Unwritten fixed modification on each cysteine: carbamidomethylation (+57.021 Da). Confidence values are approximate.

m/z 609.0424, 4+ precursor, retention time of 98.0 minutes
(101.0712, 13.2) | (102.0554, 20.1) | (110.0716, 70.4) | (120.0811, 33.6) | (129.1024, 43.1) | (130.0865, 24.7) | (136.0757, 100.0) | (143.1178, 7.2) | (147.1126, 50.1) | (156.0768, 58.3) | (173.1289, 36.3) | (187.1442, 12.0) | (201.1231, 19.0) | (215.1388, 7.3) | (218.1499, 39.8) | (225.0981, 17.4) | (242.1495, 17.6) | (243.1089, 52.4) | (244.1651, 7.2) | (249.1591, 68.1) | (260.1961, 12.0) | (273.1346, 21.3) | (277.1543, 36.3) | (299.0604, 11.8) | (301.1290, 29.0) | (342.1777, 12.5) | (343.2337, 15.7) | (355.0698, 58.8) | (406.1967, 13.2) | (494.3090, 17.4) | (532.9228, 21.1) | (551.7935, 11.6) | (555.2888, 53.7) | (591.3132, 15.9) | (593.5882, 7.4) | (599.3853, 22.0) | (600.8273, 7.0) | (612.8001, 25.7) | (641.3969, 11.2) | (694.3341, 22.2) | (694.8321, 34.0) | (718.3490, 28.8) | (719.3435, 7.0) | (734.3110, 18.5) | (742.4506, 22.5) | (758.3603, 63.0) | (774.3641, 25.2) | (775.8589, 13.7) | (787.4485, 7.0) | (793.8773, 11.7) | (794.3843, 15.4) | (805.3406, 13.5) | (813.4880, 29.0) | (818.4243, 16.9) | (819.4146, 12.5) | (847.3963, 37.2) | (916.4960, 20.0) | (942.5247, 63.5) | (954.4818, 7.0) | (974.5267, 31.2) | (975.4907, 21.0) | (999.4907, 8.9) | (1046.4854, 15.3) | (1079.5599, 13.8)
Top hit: IFRDGEEAGAYDGPRTADGIVSH
Assignment confidence: 90%
PTMs: none
Calculated mass: 2432.1357 Da
Cleavages seen: 9 of 22
From protein: Protein disulfide-isomerase A3 (PDIA3, P30101)
Protein positions: 105-127
Observed mass: 2432.140 Da
Peaks accounted for: {"102.0554": "imm E", "110.0716": "imm H", "120.0811": "imm F", "136.0757": "imm Y", "156.0768": "y1", "225.0981": "y2-H2O", "243.1089": "y2", "342.1777": "y3", "555.2888": "y11²⁺", "612.8001": "y12²⁺", "694.3341": "y13²⁺", "694.8321": "y13²⁺ iso1", "718.3490": "b6", "758.3603": "y15²⁺", "793.8773": "y16²⁺", "794.3843": "y16²⁺ iso1", "847.3963": "b7", "1046.4854": "b10"}

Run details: Sample organism: Homo sapiens. Recorded for this sample: material: colorectal tissue, microdissected cells (FFPE); clinical group: adenoma. MS2 fragmentation method: HCD.